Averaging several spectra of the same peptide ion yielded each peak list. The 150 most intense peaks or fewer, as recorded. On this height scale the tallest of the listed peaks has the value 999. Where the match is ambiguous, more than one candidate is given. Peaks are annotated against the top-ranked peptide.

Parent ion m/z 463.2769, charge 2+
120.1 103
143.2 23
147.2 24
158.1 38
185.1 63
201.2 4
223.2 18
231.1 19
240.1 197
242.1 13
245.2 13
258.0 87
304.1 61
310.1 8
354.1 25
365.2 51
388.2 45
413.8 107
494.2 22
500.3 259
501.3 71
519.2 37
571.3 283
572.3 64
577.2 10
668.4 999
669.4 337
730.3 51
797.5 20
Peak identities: y1-NH3 (158.1), b2-H2O (240.1), b2 (258.0), y4 (500.3), y4 isotope (501.3), y5 (571.3), y5 isotope (572.3), y6 (668.4), y6 isotope (669.4)
Peptide call: QEPAIVLR
Est. probability: 0.99
PTMs: none; Chemical formula: C41H72N12O12; Theoretical neutral mass: 924.5393 Da; Share of listed intensity explained: 77%; Backbone bonds with an ion: 3 of 7

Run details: The sample was obtained from Zea mays. Fragmentation = HCD. Expect fragment mass errors of up to 0.5 m/z.